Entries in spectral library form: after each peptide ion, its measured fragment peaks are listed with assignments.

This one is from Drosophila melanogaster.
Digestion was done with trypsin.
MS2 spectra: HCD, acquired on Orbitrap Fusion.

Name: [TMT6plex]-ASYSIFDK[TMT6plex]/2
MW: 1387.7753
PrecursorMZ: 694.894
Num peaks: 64
120.08 9 immonium F
136.08 3 immonium Y
173.15 3
175.12 6
175.16 2
176.16 5
186.15 4
187.07 2
188.16 6
201.12 3 SI internal
229.17 3
230.17 100 tag ion
248.18 9
269.08 7
273.21 19 a1+
301.21 26 b1+
302.10 8
313.24 2
343.25 3
360.24 7 a2+
376.27 81 y1+
388.24 26 b2+
400.27 3
415.18 6
463.31 17
471.31 11
473.33 2
486.22 3
491.30 15 y2+
523.31 13 a3+
531.29 2
533.29 3 b3-H2O+
551.30 20 b3+
570.38 13
576.39 9
610.34 7 a4+
620.32 7 b4-H2O+
638.33 38 b4+
638.37 31 y3+
647.43 8
670.36 6
685.89 6 precursor-H2O++
705.41 2
717.45 5
723.42 11 a5+
733.41 8 b5-H2O+
751.42 23 b5+
751.45 9 y4+
775.49 4
838.49 18 y5+
870.49 3 a6+
898.49 12 b6+
904.53 3
975.56 3
1001.55 7 y6+
1013.51 34 b7+
1031.52 9
1088.58 17 y7+
1159.62 9
1213.64 4
1215.65 4
1230.65 18
1231.65 34
1233.66 32
How sure: 0.99

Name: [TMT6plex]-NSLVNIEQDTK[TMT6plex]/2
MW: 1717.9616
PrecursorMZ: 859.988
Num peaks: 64
138.06 6
173.15 4
175.12 9
175.16 4
176.16 7
186.15 5
188.16 7
204.09 6
230.17 100 tag ion
248.18 5
316.22 7 a1+
317.20 4
331.16 10
343.25 4
344.21 22 b1+
376.28 31 y1+
403.25 11 a2+
431.25 39 b2+
447.31 10
463.31 5
472.30 3
477.32 61 y2+
516.33 20 a3+
526.32 6 b3-H2O+
544.33 46 b3+
592.35 14 y3+
615.40 6 a4+
643.40 33 b4+
700.41 4
703.31 5
703.38 5 y4-NH3+
720.41 17 y4+
726.33 6
729.45 5 a5+
754.43 4
757.44 42 b5+
762.94 5
766.38 11
774.35 7
831.44 5 y5-H2O+
842.53 7 a6+
849.45 24 y5+
850.92 7
850.98 5 precursor-H2O++
851.48 12 precursor-NH3++
864.48 9
870.53 16 b6+
887.43 4
912.49 7
954.44 4
962.54 11 y6+
994.50 4
999.57 12 b7+
1059.55 4 y7-NH3+
1076.58 21 y7+
1127.62 4 b8+
1175.65 12 y8+
1225.63 4 b9-NH3+
1242.65 13 b9+
1288.73 4 y9+
1375.76 5 y10+
1560.84 4
1561.84 10
1563.85 11
How sure: 0.99

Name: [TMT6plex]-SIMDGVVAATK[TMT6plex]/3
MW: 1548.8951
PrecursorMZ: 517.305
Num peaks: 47
120.08 1
143.08 2 AA internal
143.12 4 VA-CO internal
171.11 6 VA internal
226.12 2
230.17 13 tag ion
239.16 1 y2++
244.16 1
247.07 1 MD internal
265.68 4 y3-H2O++
279.68 2
301.20 4 y4-H2O++
317.20 6 b1+
338.68 2
367.19 3
376.27 29 y1+
393.72 2
402.29 3 a2+
402.73 1
416.72 2
430.29 13 b2+
433.30 1
459.31 3 y2-H2O+
477.32 48 y2+
487.31 4
530.35 9 y3-H2O+
533.33 1 a3+
548.36 46 y3+
561.33 11 b3+
578.35 2
601.39 10 y4-H2O+
619.40 44 y4+
676.35 26 b4+
700.45 3 y5-H2O+
705.38 2 a5+
715.36 1 b5-H2O+
718.46 10 y5+
732.37 2
733.37 100 b5+
786.44 1
804.45 29 a6+
814.43 2 b6-H2O+
831.44 1
832.44 78 b6+
903.52 1 a7+
931.51 7 b7+
1002.55 1 b8+
How sure: 0.99